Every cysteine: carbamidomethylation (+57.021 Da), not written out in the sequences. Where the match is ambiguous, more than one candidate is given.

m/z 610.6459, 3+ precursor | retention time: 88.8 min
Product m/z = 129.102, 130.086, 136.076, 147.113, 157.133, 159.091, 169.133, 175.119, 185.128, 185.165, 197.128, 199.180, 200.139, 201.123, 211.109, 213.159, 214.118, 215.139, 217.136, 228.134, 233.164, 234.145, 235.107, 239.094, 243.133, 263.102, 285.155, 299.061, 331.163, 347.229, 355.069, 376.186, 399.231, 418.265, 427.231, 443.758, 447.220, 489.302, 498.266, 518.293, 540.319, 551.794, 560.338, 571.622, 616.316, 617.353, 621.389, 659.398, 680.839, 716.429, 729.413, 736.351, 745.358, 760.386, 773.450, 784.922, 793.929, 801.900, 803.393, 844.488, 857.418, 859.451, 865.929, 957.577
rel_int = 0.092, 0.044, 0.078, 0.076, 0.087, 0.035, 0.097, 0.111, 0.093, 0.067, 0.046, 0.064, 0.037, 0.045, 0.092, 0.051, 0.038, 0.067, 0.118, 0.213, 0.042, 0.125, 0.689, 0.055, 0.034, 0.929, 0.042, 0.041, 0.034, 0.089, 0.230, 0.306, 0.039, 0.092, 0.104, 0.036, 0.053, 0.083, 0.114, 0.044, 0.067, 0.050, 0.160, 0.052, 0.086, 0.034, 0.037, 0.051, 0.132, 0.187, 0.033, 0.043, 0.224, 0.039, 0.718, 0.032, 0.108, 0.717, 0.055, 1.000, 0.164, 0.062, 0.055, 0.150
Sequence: VQLEEESEARLELER, 0.99
Modifications: none
Theoretical neutral mass: 1828.9167 Da
Cleavages seen: 8 of 14
Protein's organism: Nasonia vitripennis
Observed mass: 1828.916 Da
Residues whose order the peaks leave open: S7-E8, A9-E14
Ion assignments: 175.119 = y1 | 200.139 = a2 | 211.109 = b2-NH3 | 228.134 = b2 | 399.231 = y3-H2O | 443.758 = y7(2+) | 551.794 = y9(2+) | 616.316 = y10(2+) | 680.839 = y11(2+) | 736.351 = y12-H2O(2+) | 745.358 = y12(2+) | 801.900 = y13(2+) | 857.418 = y14-NH3(2+) | 865.929 = y14(2+)
Apparently also in the isolation window: DFIAGGVAAAISK, 2+, precursor 610.34. Ions: 147.113 = y1 | 234.145 = y2 | 263.102 = b2 | 347.229 = y3 | 376.186 = b3 | 418.265 = y4 | 447.220 = b4 | 489.302 = y5 | 560.338 = y6 | 716.429 = y8 | 773.450 = y9 | 844.488 = y10 | 957.577 = y11

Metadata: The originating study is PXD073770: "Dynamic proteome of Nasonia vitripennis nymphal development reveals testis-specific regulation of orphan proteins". The sample derives from Nasonia vitripennis. The protein sample was treated with trypsin for digestion. Acquisition instrument: Q Exactive HF.